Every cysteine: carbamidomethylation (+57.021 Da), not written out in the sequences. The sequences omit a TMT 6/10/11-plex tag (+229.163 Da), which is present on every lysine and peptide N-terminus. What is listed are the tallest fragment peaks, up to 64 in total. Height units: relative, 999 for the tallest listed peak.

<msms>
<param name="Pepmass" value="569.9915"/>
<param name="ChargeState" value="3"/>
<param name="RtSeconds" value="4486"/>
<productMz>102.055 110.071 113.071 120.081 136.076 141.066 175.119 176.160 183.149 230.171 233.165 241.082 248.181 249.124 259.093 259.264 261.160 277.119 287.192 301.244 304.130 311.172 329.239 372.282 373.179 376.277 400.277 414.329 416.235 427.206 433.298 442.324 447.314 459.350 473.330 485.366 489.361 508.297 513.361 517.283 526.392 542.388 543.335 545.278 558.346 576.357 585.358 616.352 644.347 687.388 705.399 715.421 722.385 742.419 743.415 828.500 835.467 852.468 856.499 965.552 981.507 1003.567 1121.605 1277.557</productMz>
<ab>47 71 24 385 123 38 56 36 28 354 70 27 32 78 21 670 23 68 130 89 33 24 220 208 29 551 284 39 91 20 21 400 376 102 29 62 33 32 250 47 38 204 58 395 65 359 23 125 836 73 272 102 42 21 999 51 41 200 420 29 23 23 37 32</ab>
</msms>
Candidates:
  ADEVVLFEEAK (0.99)
Mods: only the fixed ones | Molecular formula: C72[13C]8H128N14[15N]2O24 | Monoisotopic mass: 1706.9496 Da | Matched intensity: 63% | Cleavages seen: 9 of 10 | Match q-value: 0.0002 | Protein: Fatty-acid peroxygenase (cypC, O31440) | Position in protein: 129-139 | Observed mass: 1706.953 Da | Residues whose order the peaks leave open: A1-D2
Ions assigned:
376.277	y1+
447.314	y2+
576.357	y3+
705.399	y4+
852.468	y5+
965.552	y6+
416.235	b2+
545.278	b3+
644.347	b4+
743.415	b5+
856.499	b6+
1003.567	b7+
558.346	y3-H2O+
687.388	y4-H2O+
517.283	a3+
616.352	a4+
715.421	a5+
828.500	a6+
233.165	internal LF-CO
241.082	internal EE-H2O
249.124	internal FE-CO
259.093	internal EE
261.160	internal LF
277.119	internal FE
102.055	imm. E
120.081	imm. F
230.171	intact tag

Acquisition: The specimen is from Bacillus subtilis PY79. Sample details: strain: PY79; material: mature spores; extract: high pH reversed-phase peptide fraction; fraction: 2. Enzyme: trypsin. Acquisition was done on Orbitrap Fusion.